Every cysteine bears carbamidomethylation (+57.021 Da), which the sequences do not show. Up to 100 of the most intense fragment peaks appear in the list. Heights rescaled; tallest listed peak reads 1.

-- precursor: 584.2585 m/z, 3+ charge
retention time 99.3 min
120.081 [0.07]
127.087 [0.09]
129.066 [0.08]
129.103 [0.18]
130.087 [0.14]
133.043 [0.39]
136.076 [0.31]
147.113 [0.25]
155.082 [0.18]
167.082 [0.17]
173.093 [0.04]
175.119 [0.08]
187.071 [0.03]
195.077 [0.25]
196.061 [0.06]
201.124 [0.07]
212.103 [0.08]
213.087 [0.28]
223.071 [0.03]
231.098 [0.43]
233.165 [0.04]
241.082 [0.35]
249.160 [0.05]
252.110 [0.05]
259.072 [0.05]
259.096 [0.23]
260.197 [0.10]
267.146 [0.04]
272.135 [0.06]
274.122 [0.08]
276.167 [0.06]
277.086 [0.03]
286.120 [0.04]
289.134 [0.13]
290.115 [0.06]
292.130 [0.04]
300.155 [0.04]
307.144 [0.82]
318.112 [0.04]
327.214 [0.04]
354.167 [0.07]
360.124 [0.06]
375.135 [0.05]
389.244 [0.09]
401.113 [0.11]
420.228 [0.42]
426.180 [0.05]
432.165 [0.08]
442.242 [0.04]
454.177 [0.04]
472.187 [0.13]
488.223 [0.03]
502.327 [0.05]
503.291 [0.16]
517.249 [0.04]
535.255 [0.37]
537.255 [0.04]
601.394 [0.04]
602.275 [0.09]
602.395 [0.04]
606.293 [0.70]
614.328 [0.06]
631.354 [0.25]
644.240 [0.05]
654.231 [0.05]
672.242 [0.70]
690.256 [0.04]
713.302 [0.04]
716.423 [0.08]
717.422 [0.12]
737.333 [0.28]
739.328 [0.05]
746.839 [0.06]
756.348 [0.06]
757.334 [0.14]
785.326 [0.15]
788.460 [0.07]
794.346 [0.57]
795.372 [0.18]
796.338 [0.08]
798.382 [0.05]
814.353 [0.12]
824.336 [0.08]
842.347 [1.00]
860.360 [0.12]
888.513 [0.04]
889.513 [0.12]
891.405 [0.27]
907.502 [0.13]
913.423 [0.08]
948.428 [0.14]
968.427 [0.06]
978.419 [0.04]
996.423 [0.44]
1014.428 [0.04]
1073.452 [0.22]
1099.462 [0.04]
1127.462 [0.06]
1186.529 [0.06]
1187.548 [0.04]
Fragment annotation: 842.347 = b7-H2O+; 307.144 = y2+; 672.242 = b5-H2O+; 606.293 = y5+; 996.423 = b9-H2O+; 231.098 = a2+; 420.228 = y3+; 133.043 = imm. C(cam); 535.255 = y4+; 241.082 = b2-H2O+; 737.333 = y6+; 891.405 = y8+; 147.113 = y1+; 259.096 = b2+; 129.103 = y1-H2O+; 155.082 = int. GP; 785.326 = b6-H2O+; 130.087 = y1-NH3+; 948.428 = y9+; 472.187 = int. PGMAD; 289.134 = y2-H2O+; 860.360 = b7+; 401.113 = b3-H2O+; 127.087 = int. GP-CO; 274.122 = int. IC; 432.165 = int. CDR; 212.103 = int. GPG; 272.135 = int. DR; 1127.462 = b10-H2O+; 290.115 = y2-NH3+; 746.839 = y13++; 375.135 = int. GMAD; 1014.428 = b9+; 690.256 = b5+; 517.249 = y4-H2O+; 318.112 = int. MAD; 300.155 = int. ADI; 327.214 = int. RLG; 286.120 = int. PGM; 442.242 = int. DRLG; 187.071 = int. AD
Possible sequences:
1. EECDRLGPGMADICK | very strong, 99%
Theoretical neutral mass: 1749.7484 Da | Protein match: Prosaposin (PSAP, P07602) | Organism: Homo sapiens | Order not shown by the fragments: C3-R5, P8-G9

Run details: Sample species: Homo sapiens. Conditions of this sample: strain: HEK293T; material: cells; method: Q Exactive, data-dependent MS/MS. Enzyme used for proteolysis: trypsin. Fragmentation method: HCD.